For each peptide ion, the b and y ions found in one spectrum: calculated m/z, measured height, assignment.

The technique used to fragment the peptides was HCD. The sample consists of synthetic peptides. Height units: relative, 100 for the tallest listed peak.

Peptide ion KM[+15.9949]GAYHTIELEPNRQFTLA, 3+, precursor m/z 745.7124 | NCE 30
203.139 26 y2+
276.138 4 b2+
304.187 3 y3+
352.663 27 b6++
403.187 63 b7++
459.729 16 b8++
473.759 15 y8++
524.250 80 b9++
567.260 11 b5+
580.792 33 b10++
645.313 45 b11++
704.318 15 b6+
735.415 3 y6+
805.366 7 b7+
828.912 5 b14++
849.458 5 y7+
892.941 14 b15++
918.450 4 b8+
946.510 100 y8+
966.475 14 b16++
1016.999 18 b17++
1047.493 5 b9+
1054.017 4 y18++
1075.553 23 y9+
1188.637 19 y10+
1289.620 4 b11+
1317.680 19 y11+
1430.764 4 y12+

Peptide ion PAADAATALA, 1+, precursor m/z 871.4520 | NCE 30
169.097 11 b2+
240.134 26 b3+
355.161 100 b4+
426.198 43 b5+
497.235 37 b6+
598.283 26 b7+
669.320 35 b8+
782.404 18 b9+

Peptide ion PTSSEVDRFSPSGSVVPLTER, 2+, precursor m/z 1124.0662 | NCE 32
175.119 38 y1+
199.108 3 b2+
304.162 2 y2+
405.209 2 y3+
502.214 4 b5+
601.283 3 b6+
615.346 30 y5+
714.414 4 y6+
716.310 4 b7+
717.828 3 b14++
766.415 100 y14++
813.483 1 y7+
816.897 2 b16++
823.928 4 y15++
872.411 9 b8+
873.463 15 y16++
900.515 3 y8+
937.984 1 y17++
957.536 4 y9+
972.489 2 b19++
981.500 2 y18++
1019.479 3 b9+
1025.016 3 y19++
1044.568 2 y10+
1075.540 2 y20++
1141.621 20 y11+
1228.653 11 y12+
1375.722 12 y13+
1533.718 3 b15+
1632.786 17 b16+

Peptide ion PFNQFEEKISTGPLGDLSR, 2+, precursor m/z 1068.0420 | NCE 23
175.119 8 y1+
359.171 10 b3+
375.235 33 y3+
487.230 14 b4+
547.283 14 y5+
634.298 8 b5+
757.420 18 y7+
763.341 20 b6+
814.442 33 y8+
888.960 8 y16++
892.384 20 b7+
915.489 16 y9+
945.981 33 y17++
1002.521 100 y10+
1019.516 12 y18++
1020.479 31 b8+
1115.605 51 y11+
1133.563 59 b9+
1220.595 12 b10+
1243.700 29 y12+
1321.642 12 b11+
1372.743 31 y13+
1501.786 18 y14+
1648.854 12 y15+
1760.849 16 b16+
1960.965 6 b18+

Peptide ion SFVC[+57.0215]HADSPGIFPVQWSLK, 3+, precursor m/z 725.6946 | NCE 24
147.113 6 y1+
235.108 5 b2+
260.197 2 y2+
347.229 2 y3+
429.248 51 y7++
501.211 2 b9++
502.782 40 y8++
529.722 11 b10++
533.308 4 y4+
586.264 21 b11++
636.361 6 y11++
659.798 15 b12++
661.367 7 y5+
702.303 2 b6+
708.324 2 b13++
760.435 8 y6+
817.330 5 b7+
857.488 100 y7+
904.362 10 b8+
921.454 2 y16++
970.988 3 y17++
1004.556 29 y8+
1058.436 32 b10+
1117.641 3 y9+
1171.520 35 b11+
1174.662 3 y10+
1318.589 12 b12+